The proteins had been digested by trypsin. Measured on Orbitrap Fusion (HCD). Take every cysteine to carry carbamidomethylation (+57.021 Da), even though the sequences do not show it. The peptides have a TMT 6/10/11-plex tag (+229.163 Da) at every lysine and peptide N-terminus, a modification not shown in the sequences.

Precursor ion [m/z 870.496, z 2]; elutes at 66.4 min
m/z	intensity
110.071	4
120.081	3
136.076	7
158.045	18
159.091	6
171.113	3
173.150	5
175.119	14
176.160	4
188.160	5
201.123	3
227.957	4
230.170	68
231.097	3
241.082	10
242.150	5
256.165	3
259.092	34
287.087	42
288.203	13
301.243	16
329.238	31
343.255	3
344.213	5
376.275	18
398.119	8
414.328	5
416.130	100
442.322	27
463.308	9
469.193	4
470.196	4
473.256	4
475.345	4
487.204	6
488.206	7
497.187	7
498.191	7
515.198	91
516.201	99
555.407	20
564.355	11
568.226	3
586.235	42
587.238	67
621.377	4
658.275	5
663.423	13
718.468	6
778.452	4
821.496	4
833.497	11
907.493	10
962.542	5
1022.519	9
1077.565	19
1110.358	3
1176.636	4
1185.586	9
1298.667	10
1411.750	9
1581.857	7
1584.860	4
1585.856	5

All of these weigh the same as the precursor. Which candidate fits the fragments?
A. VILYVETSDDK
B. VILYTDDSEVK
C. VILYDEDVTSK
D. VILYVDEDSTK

It is C, VILYDEDVTSK. Per candidate, the matched b and y ions number 9 for A, 10 for B, 18 for C and 11 for D.

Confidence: near certain, 99%
Ions assigned: 376.275 (y_1+), 463.308 (y_2+), 564.355 (y_3+), 663.423 (y_4+), 778.452 (y_5+), 907.493 (y_6+), 1022.519 (y_7+), 1185.586 (y_8+), 1298.667 (y_9+), 1411.750 (y_10+), 329.238 (b_1+), 442.322 (b_2+), 555.407 (b_3+), 718.468 (b_4+), 833.497 (b_5+), 962.542 (b_6+), 1077.565 (b_7+), 1176.636 (b_8+), 301.243 (a_1+), 414.328 (a_2+), 136.076 (imm(Y)), 230.170 (intact tag)